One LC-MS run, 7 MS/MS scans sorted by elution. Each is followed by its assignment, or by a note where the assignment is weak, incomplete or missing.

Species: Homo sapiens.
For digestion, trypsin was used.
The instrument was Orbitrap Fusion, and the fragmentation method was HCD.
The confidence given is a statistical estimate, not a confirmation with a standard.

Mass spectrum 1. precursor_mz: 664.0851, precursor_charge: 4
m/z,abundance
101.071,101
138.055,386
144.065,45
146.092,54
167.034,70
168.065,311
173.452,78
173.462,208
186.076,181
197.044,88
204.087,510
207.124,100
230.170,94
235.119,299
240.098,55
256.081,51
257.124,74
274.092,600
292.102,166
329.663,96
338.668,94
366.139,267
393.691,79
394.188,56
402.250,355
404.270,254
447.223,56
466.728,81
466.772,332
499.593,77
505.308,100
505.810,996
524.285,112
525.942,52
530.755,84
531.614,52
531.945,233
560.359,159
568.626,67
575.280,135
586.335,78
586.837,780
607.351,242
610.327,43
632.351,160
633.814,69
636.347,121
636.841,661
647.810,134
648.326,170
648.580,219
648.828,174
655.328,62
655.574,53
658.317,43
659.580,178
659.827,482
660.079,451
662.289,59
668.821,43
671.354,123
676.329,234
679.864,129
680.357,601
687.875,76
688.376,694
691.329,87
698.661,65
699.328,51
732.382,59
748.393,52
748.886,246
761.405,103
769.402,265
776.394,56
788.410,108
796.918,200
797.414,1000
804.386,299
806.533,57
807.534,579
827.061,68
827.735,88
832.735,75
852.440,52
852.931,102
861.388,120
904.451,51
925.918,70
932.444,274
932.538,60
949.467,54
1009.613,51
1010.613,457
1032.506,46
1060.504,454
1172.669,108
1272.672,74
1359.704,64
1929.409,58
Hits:
- [+229.1629]-GC[+57.0215]QTQQQPHSPQN[+0.9840]ESRPSK[+229.1629], 0.98
Bond coverage: 13 of 18; Order not shown by the fragments: G1-C2, P11-Q12, S15-R16, P17-K19
Assigned peaks: 560.36 [y3], 402.25 [y5++], 932.54 [y6], 466.77 [y6++], 524.29 [y7++], 1272.67 [y9], 636.84 [y9++], 1359.70 [y10], 680.36 [y10++], 748.89 [y11++], 499.59 [y11+++], 797.41 [y12++], 531.95 [y12+++], 447.22 [b2], 575.28 [b3], 676.33 [b4], 804.39 [b5], 932.44 [b6], 1060.50 [b7], 647.81 [b9++], 691.33 [b10++], 861.39 [b13++], 925.92 [b14++], 698.66 [b16+++], 671.35 [y10-H2O++], 788.41 [y12-H2O++], 852.44 [y13-H2O++], 852.93 [y13-NH3++], 658.32 [b4-H2O], 776.39 [a5], 904.45 [a6], 1032.51 [a7], 659.58 [precursor-H2O++++], 659.83 [precursor-NH3++++], 662.29 [int PHSPQN[+0.9840]], 101.07 [immonium Q], 230.17 [intact tag], 660.08 [precursor-NH3++++ iso1]

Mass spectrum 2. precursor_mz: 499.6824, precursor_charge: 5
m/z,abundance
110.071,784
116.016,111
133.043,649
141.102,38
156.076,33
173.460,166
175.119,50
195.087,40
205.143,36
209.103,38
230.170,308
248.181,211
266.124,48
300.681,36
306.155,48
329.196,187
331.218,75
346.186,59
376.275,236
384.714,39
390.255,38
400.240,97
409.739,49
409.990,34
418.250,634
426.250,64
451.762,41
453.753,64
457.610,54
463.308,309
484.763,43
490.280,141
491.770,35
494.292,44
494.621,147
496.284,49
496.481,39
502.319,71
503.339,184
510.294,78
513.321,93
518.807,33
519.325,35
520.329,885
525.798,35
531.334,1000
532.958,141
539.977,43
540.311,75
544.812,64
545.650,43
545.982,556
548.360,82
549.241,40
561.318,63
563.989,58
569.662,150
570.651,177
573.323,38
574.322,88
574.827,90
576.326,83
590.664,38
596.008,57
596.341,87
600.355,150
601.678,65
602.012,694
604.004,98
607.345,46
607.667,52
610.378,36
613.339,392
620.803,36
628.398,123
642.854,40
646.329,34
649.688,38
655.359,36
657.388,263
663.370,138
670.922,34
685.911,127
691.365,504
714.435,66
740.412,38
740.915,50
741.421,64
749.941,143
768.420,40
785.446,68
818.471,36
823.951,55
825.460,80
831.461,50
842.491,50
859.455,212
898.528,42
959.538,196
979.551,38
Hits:
- [+229.1629]-TSLC[+57.0215]PAHQDK[+229.1629]LQHGSK[+229.1629], 0.99
Bond coverage: 15 of 15; Order not shown by the fragments: none
Assigned peaks: 376.28 [y1], 463.31 [y2], 520.33 [y3], 657.39 [y4], 329.20 [y4++], 785.45 [y5], 898.53 [y6], 628.40 [y7++], 685.91 [y8++], 457.61 [y8+++], 749.94 [y9++], 818.47 [y10++], 545.98 [y10+++], 569.66 [y11+++], 602.01 [y12+++], 655.36 [y13+++], 331.22 [b1], 418.25 [b2], 531.33 [b3], 691.37 [b4], 859.46 [b6], 532.96 [b10+++], 570.65 [b11+++], 613.34 [b12+++], 502.32 [y3-H2O], 768.42 [y5-NH3], 384.71 [y5-NH3++], 741.42 [y9-NH3++], 400.24 [b2-H2O], 513.32 [b3-H2O], 390.26 [a2], 503.34 [a3], 663.37 [a4], 831.46 [a6], 195.09 [int HG], 209.10 [int AH], 266.12 [int HQ], 306.16 [int PAH], 549.24 [int PAHQD], 714.44 [int QDK[+229.1629]L], 110.07 [immonium H], 133.04 [immonium C(cam)], 230.17 [intact tag]

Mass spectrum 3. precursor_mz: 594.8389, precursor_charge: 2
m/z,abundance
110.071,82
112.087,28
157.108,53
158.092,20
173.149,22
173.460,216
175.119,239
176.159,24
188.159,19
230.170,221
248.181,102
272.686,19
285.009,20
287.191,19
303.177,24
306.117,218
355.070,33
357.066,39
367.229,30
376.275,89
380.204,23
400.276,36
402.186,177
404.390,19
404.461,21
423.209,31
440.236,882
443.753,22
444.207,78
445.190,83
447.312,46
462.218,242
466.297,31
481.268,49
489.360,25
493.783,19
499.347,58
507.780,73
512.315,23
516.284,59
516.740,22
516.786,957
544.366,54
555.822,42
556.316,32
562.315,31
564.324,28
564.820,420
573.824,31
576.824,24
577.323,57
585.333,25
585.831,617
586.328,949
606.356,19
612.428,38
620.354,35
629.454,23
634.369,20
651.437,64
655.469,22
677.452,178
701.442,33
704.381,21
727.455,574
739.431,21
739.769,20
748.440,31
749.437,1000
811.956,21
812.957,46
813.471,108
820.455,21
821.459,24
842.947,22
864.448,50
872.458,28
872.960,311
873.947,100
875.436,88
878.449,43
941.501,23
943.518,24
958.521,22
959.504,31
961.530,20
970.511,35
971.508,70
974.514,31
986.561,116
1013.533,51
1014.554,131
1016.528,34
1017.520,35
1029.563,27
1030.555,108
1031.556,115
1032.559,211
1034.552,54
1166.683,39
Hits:
- [+229.1629]-GLVLDHGAR, carrying a sodium ion in place of a proton (+21.982 Da) at an undetermined site, 0.90
Assigned peaks: 175.12 [y1], 303.18 [y3], 440.24 [y4], 287.19 [b1], 400.28 [b2], 499.35 [b3], 612.43 [b4], 749.44 [b5], 443.75 [b6++], 943.52 [b7], 1014.55 [b8], 507.78 [b8++], 157.11 [y1-H2O], 158.09 [y1-NH3], 423.21 [y4-NH3], 986.56 [a8], 585.83 [precursor-H2O++], 586.33 [precursor-NH3++], 110.07 [immonium H], 112.09 [immonium R-NH3], 230.17 [intact tag]

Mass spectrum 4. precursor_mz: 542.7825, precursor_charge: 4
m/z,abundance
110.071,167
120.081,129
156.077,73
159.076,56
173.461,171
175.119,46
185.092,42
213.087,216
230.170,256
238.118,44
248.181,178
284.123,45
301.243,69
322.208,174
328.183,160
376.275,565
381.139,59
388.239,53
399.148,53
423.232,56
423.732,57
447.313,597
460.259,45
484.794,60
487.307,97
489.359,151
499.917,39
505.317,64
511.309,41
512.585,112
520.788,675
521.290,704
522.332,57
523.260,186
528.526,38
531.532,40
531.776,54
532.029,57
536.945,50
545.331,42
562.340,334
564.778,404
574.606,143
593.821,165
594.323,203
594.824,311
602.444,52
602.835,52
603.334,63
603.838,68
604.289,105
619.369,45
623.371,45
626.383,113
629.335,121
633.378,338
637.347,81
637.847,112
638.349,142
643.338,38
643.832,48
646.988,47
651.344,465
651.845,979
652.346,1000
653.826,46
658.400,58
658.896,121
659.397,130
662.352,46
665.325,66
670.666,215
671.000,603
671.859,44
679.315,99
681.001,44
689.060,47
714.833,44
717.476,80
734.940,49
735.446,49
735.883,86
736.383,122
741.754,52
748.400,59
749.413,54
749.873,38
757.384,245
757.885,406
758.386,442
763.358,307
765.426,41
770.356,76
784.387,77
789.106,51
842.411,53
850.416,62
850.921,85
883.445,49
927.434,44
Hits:
- [+229.1629]-GTVRPANDFNPDADAK[+229.1629] plus a sodium ion in place of a proton (+21.982 Da), site not determined, 0.90
Assigned peaks: 376.28 [y1], 447.31 [y2], 562.34 [y3], 633.38 [y4], 564.78 [y8++], 679.32 [y10++], 714.83 [y11++], 763.36 [y12++], 388.24 [b2], 487.31 [b3], 322.21 [b4++], 520.79 [b8++], 594.32 [b9++], 651.34 [b10++], 850.42 [y6-NH3], 626.38 [b4-NH3], 120.08 [immonium F], 230.17 [intact tag], 521.29 [b8++ iso1]

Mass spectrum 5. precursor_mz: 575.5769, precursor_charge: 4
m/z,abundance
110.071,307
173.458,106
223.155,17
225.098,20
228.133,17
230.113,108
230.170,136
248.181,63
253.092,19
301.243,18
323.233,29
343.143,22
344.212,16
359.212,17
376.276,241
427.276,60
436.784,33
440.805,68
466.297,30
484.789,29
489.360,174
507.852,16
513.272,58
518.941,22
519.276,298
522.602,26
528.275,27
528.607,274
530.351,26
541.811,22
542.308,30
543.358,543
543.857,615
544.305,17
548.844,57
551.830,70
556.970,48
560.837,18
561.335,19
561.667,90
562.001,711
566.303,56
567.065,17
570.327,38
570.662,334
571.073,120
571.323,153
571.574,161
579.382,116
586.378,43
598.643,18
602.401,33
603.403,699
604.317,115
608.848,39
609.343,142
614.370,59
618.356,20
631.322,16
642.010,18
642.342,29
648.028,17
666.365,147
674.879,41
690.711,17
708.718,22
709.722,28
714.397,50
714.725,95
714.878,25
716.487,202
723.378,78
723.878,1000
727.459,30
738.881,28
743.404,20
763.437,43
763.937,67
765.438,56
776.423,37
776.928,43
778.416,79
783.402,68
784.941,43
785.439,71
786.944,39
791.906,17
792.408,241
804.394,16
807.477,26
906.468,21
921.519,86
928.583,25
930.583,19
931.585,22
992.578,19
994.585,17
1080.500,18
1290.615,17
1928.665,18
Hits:
- [+229.1629]-EGVK[+229.1629]TEN[+0.9840]NDHINLK[+229.1629], 0.80
- [+229.1629]-EGVK[+229.1629]TENN[+0.9840]DHINLK[+229.1629], 0.20
Assigned peaks, taking the likeliest candidate: 376.28 [y1], 489.36 [y2], 603.40 [y3], 716.49 [y4], 427.28 [y5++], 484.79 [y6++], 541.81 [y7++], 359.21 [b1], 436.78 [b4++], 551.83 [b6++], 609.34 [b7++], 666.37 [b8++], 723.88 [b9++], 792.41 [b10++], 528.61 [b10+++], 566.30 [b11+++], 604.32 [b12+++], 642.01 [b13+++], 586.38 [y3-NH3], 714.88 [b9-H2O++], 783.40 [b10-H2O++], 571.07 [precursor-H2O++++], 571.32 [precursor-NH3++++], 225.10 [int DH-CO], 228.13 [int IN], 253.09 [int DH], 110.07 [immonium H], 230.17 [intact tag], 542.31 [y7++ iso1], 571.57 [precursor-NH3++++ iso1], 642.34 [b13+++ iso1]

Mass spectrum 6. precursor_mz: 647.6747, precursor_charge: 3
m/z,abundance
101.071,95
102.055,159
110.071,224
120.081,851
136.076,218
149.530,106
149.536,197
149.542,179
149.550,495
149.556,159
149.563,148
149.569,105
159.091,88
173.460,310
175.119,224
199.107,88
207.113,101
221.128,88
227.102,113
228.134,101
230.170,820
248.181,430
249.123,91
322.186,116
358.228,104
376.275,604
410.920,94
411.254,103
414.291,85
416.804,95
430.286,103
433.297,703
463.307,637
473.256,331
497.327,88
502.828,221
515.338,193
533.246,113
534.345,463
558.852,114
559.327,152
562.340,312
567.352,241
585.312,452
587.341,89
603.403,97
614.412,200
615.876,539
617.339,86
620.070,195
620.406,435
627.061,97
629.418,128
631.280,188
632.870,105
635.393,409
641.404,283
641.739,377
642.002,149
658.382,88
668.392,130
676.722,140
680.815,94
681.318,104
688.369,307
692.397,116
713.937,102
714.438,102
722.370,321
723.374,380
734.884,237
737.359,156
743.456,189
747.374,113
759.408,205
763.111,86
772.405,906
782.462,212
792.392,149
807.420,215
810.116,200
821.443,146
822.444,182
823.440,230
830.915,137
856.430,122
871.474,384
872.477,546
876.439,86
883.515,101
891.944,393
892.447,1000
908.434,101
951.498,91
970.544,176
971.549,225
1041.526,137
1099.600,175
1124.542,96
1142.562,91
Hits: none found

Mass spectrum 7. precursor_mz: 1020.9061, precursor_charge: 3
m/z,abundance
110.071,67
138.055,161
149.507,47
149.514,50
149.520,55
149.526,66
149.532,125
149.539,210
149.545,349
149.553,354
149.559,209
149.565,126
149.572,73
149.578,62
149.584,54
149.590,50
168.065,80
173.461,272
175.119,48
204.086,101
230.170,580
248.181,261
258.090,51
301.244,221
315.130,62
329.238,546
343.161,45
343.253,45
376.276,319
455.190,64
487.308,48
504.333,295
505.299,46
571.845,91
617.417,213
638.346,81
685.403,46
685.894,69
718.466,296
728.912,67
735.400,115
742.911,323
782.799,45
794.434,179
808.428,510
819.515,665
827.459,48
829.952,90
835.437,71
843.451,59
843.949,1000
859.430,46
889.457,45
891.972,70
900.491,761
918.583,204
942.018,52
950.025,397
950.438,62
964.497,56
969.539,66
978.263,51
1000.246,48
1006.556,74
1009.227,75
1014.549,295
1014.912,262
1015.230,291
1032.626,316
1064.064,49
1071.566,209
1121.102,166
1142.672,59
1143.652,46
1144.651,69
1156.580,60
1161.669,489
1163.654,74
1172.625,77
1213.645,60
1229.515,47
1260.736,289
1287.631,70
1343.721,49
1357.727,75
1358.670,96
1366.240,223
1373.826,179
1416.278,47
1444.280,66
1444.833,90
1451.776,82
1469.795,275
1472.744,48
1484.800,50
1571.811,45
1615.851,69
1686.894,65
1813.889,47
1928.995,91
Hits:
- [+229.1629]-VPEK[+229.1629]TEGGNNMALVENVTTLQK[+229.1629] isolated at M+1, 0.99
Bond coverage: 15 of 21; Order not shown by the fragments: P2-E6, G7-N9
Assigned peaks: 376.28 [y1], 504.33 [y2], 617.42 [y3], 718.47 [y4], 819.52 [y5], 918.58 [y6], 1032.63 [y7], 1161.67 [y8], 1260.74 [y9], 1373.83 [y10], 1366.24 [y21++], 329.24 [b1], 571.85 [b6++], 685.89 [b9++], 1484.80 [b10], 742.91 [b10++], 1615.85 [b11], 808.43 [b11++], 1686.89 [b12], 843.95 [b12++], 900.49 [b13++], 950.03 [b14++], 1014.55 [b15++], 1071.57 [b16++], 1121.10 [b17++], 487.31 [y2-NH3], 1143.65 [y8-H2O], 1144.65 [y8-NH3], 1357.73 [y21-NH3++], 835.44 [b12-NH3++], 891.97 [b13-NH3++], 1213.65 [b19-NH3++], 301.24 [a1], 343.16 [int VEN], 230.17 [intact tag]